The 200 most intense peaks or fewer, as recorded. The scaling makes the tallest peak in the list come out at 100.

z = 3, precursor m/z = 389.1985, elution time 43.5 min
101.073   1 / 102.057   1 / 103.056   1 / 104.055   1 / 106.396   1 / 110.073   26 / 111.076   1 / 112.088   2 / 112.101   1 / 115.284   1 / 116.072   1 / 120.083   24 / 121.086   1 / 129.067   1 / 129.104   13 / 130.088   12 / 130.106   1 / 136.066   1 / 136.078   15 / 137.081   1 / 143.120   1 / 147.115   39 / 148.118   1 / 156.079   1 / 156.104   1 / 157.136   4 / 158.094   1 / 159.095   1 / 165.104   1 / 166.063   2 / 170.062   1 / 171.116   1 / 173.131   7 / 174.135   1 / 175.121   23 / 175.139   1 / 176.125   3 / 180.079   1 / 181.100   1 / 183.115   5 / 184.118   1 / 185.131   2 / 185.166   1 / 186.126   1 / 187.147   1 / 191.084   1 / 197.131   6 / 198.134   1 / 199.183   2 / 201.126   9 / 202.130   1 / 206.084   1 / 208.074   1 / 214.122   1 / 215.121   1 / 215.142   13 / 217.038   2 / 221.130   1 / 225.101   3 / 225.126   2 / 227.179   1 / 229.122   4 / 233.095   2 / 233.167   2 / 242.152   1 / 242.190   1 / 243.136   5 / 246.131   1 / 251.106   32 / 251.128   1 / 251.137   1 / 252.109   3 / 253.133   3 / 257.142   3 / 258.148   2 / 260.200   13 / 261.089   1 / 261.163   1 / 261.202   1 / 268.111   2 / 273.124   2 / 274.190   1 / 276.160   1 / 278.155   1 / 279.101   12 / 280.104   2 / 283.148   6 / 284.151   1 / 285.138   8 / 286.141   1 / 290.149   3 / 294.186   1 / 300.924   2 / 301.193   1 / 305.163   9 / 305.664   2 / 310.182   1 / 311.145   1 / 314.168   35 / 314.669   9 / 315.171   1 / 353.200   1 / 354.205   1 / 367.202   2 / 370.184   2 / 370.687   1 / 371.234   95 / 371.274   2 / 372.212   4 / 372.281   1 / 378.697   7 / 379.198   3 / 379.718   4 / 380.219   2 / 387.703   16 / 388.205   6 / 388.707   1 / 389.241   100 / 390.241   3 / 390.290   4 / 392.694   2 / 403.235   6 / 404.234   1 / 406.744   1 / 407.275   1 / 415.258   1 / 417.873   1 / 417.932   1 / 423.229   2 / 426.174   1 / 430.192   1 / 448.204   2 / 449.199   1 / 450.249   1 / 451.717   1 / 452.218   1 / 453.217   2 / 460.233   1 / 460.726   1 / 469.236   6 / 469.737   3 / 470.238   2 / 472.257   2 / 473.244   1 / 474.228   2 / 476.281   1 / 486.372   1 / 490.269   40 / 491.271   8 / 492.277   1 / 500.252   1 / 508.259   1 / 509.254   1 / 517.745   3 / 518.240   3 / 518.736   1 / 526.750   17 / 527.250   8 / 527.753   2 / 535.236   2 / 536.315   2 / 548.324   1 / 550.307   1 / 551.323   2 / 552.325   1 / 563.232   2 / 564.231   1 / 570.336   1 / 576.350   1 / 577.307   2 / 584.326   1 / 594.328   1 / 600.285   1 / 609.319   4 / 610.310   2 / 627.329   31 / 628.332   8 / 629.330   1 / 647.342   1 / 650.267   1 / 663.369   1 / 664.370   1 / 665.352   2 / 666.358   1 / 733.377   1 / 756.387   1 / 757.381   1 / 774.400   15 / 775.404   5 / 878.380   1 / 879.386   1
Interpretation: IDYFHSLDR
Assignment confidence: 99%
Alternative assignments: -
PTMs: none | Molecular formula: C53H76N14O16 | Monoisotopic mass: 1164.5564 Da | Mass error: +14.8 ppm | Explained intensity: 48% | Cleavages seen: 8 of 8 | Species: Carnobacterium maltaromaticum | Residues whose order the peaks leave open: none
Interpreted peaks:
- 110.07: immonium H
- 111.08: immonium H isotope
- 112.09: immonium R-NH3
- 120.08: immonium F
- 121.09: immonium F isotope
- 136.08: immonium Y
- 137.08: immonium Y isotope
- 158.09: y1-NH3
- 175.12: y1
- 176.13: y1 isotope
- 201.13: a2
- 202.13: a2 isotope
- 225.10: internal HS
- 229.12: b2
- 251.11: internal DY-CO
- 252.11: internal DY-CO isotope
- 257.14: internal FH-CO
- 273.12: y2-NH3
- 279.10: internal DY
- 280.10: internal DY isotope
- 283.15: internal YF-CO
- 284.15: internal YF-CO isotope
- 285.14: internal FH
- 286.14: internal FH isotope
- 290.15: y2
- 305.16: y5-H2O++
- 305.66: y5-H2O++ isotope
- 311.15: internal YF
- 314.17: y5++
- 314.67: y5++ isotope
- 315.17: y5++ 2nd isotope
- 378.70: y6-H2O++
- 379.20: y6-H2O++ isotope
- 403.24: y3
- 426.17: internal DYF
- 448.20: internal YFH
- 453.22: internal HSLD
- 460.23: y7-H2O++
- 460.73: y7-NH3++
- 469.24: y7++
- 469.74: y7++ isotope
- 470.24: y7++ 2nd isotope
- 472.26: y4-H2O
- 473.24: y4-NH3
- 490.27: y4
- 491.27: y4 isotope
- 492.28: y4 2nd isotope
- 517.75: y8-H2O++
- 518.24: y8-NH3++
- 526.75: y8++
- 527.25: y8++ isotope
- 527.75: y8++ 2nd isotope
- 535.24: internal YFHS
- 563.23: internal DYFH
- 564.23: internal DYFH isotope
- 609.32: y5-H2O
- 627.33: y5
- 628.33: y5 isotope
- 629.33: y5 2nd isotope
- 756.39: y6-H2O
- 774.40: y6
- 775.40: y6 isotope

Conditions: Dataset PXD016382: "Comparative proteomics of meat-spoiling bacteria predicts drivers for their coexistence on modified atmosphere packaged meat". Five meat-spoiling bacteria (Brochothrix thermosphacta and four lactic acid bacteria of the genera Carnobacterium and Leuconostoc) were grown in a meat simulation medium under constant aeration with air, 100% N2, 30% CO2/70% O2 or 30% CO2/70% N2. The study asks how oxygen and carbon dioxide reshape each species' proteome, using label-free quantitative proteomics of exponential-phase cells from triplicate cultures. Conditions of this sample: material: bacterial cells; medium: meat simulation medium; time: exponential growth phase. Peptides were produced with trypsin as the protease. MS2 spectra: HCD, acquired on Q Exactive HF-X.